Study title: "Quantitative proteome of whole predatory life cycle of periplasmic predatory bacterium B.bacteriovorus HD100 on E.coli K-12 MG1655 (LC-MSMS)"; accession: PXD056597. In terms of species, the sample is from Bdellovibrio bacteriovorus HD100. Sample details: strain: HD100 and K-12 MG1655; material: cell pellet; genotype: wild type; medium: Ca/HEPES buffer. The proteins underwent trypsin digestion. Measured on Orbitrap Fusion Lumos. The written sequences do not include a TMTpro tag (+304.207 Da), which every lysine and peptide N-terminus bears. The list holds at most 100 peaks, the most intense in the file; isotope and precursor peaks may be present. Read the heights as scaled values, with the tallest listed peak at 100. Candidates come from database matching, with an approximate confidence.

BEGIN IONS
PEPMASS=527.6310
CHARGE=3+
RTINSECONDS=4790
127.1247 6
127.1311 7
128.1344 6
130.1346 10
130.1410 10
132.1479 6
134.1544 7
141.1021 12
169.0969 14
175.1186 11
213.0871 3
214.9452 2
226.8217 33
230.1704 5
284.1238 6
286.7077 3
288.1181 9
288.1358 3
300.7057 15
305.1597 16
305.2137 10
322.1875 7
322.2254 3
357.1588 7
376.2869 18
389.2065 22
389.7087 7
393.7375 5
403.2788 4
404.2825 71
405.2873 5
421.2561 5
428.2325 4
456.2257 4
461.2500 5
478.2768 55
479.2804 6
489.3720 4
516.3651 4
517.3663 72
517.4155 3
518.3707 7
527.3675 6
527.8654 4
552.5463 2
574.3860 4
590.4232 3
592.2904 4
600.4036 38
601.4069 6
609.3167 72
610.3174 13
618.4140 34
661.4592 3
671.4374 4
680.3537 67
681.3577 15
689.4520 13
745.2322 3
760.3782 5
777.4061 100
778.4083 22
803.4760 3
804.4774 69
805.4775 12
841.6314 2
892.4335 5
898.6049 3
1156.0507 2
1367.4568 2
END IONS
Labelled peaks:
- 127.1247: tag reporter
- 127.1311: tag reporter
- 128.1344: tag reporter
- 130.1346: tag reporter
- 130.1410: tag reporter
- 132.1479: tag reporter
- 134.1544: tag reporter
- 141.1021: internal PA-CO
- 169.0969: internal PA
- 175.1186: y1
- 213.0871: internal DP
- 284.1238: internal ADP
- 288.1181: internal TAD
- 288.1358: internal MGV
- 305.1597: y5^2+
- 305.2137: tag ion
- 322.1875: y2
- 357.1588: internal PAMG
- 376.2869: a1
- 389.2065: y7^2+
- 389.7087: y7^2+ 13C
- 404.2825: b1
- 405.2873: b1 13C
- 421.2561: y3
- 456.2257: internal PAMGV
- 461.2500: y4-NH3
- 478.2768: y4
- 479.2804: y4 13C
- 489.3720: a2
- 517.3663: b2
- 518.3707: b2 13C
- 590.4232: a3
- 592.2904: y5-NH3
- 600.4036: b3-H2O
- 601.4069: b3-H2O 13C
- 609.3167: y5
- 610.3174: y5 13C
- 618.4140: b3
- 661.4592: a4
- 671.4374: b4-H2O
- 680.3537: y6
- 681.3577: y6 13C
- 689.4520: b4
- 760.3782: y7-NH3
- 777.4061: y7
- 778.4083: y7 13C
- 804.4774: b5
- 805.4775: b5 13C
- 892.4335: y8
Best candidate: VLTADPAMGVFR
Confidence in the match: firm
Alternatives: none close
Mods: only the fixed ones | Precursor error: -0.3 ppm | Intensity explained: 89% | Protein: Urocanate hydratase (hutU, Q6MJM2) | Residues the ladder does not order: none